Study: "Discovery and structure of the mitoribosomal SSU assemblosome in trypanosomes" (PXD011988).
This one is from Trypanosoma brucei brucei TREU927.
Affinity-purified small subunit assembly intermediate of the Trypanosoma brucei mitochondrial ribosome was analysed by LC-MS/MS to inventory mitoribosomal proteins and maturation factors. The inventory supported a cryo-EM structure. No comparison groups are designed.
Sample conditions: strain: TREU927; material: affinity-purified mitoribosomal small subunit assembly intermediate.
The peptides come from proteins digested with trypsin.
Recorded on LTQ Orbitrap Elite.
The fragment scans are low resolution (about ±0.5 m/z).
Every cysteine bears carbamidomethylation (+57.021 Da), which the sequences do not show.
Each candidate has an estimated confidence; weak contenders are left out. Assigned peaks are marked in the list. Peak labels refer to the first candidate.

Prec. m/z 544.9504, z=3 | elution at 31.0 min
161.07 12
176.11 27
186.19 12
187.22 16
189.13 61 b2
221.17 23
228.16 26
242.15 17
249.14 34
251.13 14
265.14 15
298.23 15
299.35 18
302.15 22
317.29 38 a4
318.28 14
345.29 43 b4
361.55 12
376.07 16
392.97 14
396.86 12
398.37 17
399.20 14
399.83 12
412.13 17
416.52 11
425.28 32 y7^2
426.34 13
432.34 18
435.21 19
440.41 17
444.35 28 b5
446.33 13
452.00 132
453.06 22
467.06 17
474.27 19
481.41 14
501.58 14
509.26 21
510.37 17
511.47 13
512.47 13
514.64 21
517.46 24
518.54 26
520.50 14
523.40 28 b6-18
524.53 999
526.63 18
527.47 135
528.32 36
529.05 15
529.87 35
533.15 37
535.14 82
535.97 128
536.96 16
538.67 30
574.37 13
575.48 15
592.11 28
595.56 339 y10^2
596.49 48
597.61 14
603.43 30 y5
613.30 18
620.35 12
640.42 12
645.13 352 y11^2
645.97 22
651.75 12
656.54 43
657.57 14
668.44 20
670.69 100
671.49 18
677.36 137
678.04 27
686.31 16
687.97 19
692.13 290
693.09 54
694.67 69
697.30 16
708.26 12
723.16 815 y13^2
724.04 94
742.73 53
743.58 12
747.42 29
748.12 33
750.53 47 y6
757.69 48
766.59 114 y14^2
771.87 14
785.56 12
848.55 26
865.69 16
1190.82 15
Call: TSGVVPQDVFYGHVK
Certainty: near certain
Chemical formula: C75H113N19O22
Calculated mass: 1631.8308 Da
Mass error: -0.8 ppm
Intensity explained: 34%
Bonds covered: 7 of 14
Protein match: RNA helicase (Tb04.29M18.630, Q583J4)
Location: 462-476
Observed mass: 1631.829 Da
Order not shown by the fragments: G3-V4, P6-D8, Y11-K15